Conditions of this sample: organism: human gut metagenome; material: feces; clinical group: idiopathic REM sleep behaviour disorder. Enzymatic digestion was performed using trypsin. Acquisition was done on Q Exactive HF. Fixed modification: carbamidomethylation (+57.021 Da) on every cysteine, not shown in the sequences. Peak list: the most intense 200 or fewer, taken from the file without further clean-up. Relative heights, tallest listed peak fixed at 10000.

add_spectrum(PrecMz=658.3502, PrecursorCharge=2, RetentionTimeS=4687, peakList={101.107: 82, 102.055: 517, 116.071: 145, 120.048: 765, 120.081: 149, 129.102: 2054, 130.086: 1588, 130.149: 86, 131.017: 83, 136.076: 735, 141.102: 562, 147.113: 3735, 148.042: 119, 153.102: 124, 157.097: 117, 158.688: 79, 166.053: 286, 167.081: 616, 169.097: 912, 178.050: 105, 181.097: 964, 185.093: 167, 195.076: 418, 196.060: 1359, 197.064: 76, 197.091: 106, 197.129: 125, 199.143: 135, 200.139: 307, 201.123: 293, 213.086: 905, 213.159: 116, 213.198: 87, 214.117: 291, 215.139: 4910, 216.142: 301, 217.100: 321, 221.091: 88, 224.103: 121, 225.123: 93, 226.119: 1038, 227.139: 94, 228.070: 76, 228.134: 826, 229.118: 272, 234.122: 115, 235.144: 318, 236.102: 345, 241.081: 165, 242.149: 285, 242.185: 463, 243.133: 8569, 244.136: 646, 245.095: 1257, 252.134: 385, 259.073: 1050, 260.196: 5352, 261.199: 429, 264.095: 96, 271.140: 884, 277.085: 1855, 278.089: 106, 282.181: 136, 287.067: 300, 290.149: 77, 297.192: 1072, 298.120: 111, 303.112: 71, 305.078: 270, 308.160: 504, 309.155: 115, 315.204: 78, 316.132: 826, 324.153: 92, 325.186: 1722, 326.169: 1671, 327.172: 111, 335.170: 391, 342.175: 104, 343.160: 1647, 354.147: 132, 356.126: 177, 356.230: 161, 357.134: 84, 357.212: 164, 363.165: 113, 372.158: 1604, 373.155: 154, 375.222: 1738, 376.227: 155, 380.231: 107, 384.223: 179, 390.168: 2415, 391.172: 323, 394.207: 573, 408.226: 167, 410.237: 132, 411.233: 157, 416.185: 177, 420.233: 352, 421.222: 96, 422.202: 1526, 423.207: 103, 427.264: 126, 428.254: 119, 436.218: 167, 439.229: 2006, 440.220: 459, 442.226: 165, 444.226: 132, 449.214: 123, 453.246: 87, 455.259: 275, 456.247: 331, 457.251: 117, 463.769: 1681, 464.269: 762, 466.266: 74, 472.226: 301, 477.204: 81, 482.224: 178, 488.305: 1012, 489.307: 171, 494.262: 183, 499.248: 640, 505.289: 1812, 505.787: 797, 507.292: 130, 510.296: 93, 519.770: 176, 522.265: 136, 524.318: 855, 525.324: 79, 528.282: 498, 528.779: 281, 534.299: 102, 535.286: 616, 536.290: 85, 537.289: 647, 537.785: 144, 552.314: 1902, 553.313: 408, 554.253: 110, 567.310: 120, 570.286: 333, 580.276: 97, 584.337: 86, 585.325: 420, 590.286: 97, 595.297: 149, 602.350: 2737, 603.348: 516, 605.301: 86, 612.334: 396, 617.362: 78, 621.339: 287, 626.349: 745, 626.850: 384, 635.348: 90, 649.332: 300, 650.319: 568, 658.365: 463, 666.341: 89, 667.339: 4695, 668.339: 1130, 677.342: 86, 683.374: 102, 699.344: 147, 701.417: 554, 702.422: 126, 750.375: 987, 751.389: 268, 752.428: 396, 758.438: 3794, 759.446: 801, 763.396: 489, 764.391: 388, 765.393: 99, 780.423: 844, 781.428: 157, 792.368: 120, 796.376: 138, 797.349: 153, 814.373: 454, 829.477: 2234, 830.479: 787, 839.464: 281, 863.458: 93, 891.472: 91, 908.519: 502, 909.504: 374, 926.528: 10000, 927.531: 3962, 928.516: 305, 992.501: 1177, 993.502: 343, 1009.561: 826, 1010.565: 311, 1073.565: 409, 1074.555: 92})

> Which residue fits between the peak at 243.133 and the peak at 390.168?
Delta = 147.035; match: methionine (M) with oxidation (residue mass 147.035).

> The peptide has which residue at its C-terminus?
K, that is, lysine.

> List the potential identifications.
LEM[+15.9949]PAGVNIDIK
P(correct): 0.99

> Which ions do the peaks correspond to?
101.11 → immonium K
102.06 → immonium E
129.10 → y1-H2O
130.09 → y1-NH3
141.10 → int(PA-CO)
147.11 → y1
157.10 → int(GV)
169.10 → int(PA)
200.14 → int(NI-CO)
201.12 → int(ID-CO)
214.12 → int(VN)
215.14 → a2
216.14 → a2+i
217.10 → int(M[+15.9949]P-CO)
225.12 → b2-H2O
226.12 → int(PAG)
228.13 → int(NI)
229.12 → int(ID)
242.19 → y2-H2O
243.13 → b2
244.14 → b2+i
245.10 → int(M[+15.9949]P)
259.07 → int(EM[+15.9949]-H2O)
260.20 → y2
261.20 → y2+i
271.14 → int(GVN)
277.09 → int(EM[+15.9949])
278.09 → int(EM[+15.9949])+i
316.13 → int(M[+15.9949]PA)
325.19 → int(PAGV)
326.17 → b3-CH4SO
327.17 → b3-CH4SO+i
342.18 → int(AGVN)
343.16 → int(NID)
357.21 → y3-H2O
372.16 → b3-H2O
373.16 → int(M[+15.9949]PAG)
375.22 → y3
376.23 → y3+i
384.22 → int(GVNI)
390.17 → b3
391.17 → b3+i
439.23 → int(PAGVN)
442.23 → int(VNID)
455.26 → y9-NH3(2+)
456.25 → int(NIDI)
457.25 → int(NIDI)+i
463.77 → y9(2+)
464.27 → y9(2+)+i
488.31 → y4
489.31 → y4+i
494.26 → b5-CH4SO
505.29 → y10-CH4SO(2+)
505.79 → y10-CH4SO(2+)+i
528.28 → y10-H2O(2+)
528.78 → y10-H2O(2+)+i
537.29 → y10(2+)
537.79 → y10(2+)+i
552.31 → int(PAGVNI)
553.31 → int(PAGVNI)+i
584.34 → y5-H2O
585.33 → y5-NH3
602.35 → y5
603.35 → y5+i
626.35 → precursor-CH4SO(2+)
626.85 → precursor-CH4SO(2+)+i
701.42 → y6
702.42 → y6+i
758.44 → y7
759.45 → y7+i
764.39 → b8-CH4SO
765.39 → b8-CH4SO+i
829.48 → y8
830.48 → y8+i
908.52 → y9-H2O
909.50 → y9-NH3
926.53 → y9
927.53 → y9+i
992.50 → b10-CH4SO
993.50 → b10-CH4SO+i
1009.56 → y10-CH4SO
1010.57 → y10-CH4SO+i
1073.57 → y10

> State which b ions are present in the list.
b2 and b3.

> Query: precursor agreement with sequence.
Theoretical m/z 658.3499; mass error +0.4 ppm.